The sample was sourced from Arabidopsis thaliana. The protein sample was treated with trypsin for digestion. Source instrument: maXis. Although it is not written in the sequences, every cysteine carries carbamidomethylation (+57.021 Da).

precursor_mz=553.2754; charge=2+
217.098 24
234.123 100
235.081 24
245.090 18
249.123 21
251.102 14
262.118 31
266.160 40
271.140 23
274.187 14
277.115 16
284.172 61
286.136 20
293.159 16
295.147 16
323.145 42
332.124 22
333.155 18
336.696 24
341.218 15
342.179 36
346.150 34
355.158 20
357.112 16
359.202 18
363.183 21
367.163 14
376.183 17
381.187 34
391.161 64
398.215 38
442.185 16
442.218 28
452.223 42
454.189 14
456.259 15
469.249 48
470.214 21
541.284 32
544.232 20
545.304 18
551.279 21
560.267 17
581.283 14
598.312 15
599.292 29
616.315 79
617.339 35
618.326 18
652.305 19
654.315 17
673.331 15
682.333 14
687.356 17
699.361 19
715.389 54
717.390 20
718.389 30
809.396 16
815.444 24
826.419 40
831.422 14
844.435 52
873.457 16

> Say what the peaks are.
234.12 = a(2); 616.32 = y(5); 391.16 = b(3); 284.17 = y(2); 715.39 = y(6); 844.44 = y(7); 469.25 = y(4); 323.15 = int. ANH; 452.22 = y(4)-NH3; 266.16 = y(2)-H2O; 826.42 = y(7)-H2O; 398.22 = y(3); 381.19 = y(3)-NH3; 262.12 = b(2); 599.29 = y(5)-NH3; 470.21 = int. FANH; 333.16 = int. FAN; 245.09 = b(2)-NH3; 376.18 = int. FEV

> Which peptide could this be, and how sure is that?
NFEVFANHK, very strong

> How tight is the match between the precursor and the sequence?
The m/z should be 553.2749 in theory, so the error is +0.9 ppm.